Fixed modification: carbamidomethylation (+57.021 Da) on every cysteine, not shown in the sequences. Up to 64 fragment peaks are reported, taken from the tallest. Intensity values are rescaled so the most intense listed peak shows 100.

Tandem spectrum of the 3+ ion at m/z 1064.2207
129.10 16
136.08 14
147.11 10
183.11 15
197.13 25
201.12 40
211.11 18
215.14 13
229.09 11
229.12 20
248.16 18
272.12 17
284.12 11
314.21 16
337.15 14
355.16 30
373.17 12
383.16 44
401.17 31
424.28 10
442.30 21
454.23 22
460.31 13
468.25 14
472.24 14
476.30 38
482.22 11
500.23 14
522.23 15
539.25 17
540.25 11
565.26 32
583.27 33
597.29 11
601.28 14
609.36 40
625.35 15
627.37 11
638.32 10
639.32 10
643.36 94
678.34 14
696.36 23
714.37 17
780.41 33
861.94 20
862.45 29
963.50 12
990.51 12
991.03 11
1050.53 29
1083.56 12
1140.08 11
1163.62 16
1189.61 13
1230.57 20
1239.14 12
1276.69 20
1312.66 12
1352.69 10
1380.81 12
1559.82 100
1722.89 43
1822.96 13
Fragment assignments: 147.11 (y1), 248.16 (y2), 862.45 (y7), 963.50 (y8), 1050.53 (y9), 1163.62 (y10), 1276.69 (y11), 696.36 (y12²⁺), 1559.82 (y14), 780.41 (y14²⁺), 1722.89 (y15), 861.94 (y15²⁺), 990.51 (y18²⁺), 1140.08 (y21²⁺), 1189.61 (y22²⁺), 1239.14 (y23²⁺), 229.12 (b2), 401.17 (b4), 500.23 (b5), 601.28 (b6), 714.37 (b7), 129.10 (y1-H2O), 211.11 (b2-H2O), 383.16 (b4-H2O), 482.22 (b5-H2O), 583.27 (b6-H2O), 1352.69 (b14-NH3), 201.12 (a2), 373.17 (a4), 197.13 (internal TI-H2O), 215.14 (internal TI), 229.09 (internal NN), 272.12 (internal VGD), 284.12 (internal PAD), 314.21 (internal VTI), 136.08 (imm Y)
Sequence: EVGDVTIVVNNAGTVYPADLLSTKDEEITK
Confidence: 99%
Formula: C139H228N34O51
Calculated mass: 3189.6293 Da
Error: +3.4 ppm
Matched intensity: 59%
Bonds covered: 18 of 29
Protein match: 17-beta-hydroxysteroid dehydrogenase 13 (HSD17B13, Q7Z5P4)
Taxon: Homo sapiens
Residues whose order the peaks leave open: E1-V2, G3-D4, N10-A12, G13-V15, P17-A18, K24-I28

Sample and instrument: Derived from Homo sapiens. Sample details: material: liver tissue; method: LC-MS/MS, Q Exactive HF. Peptides were generated by digestion with trypsin. These are HCD spectra.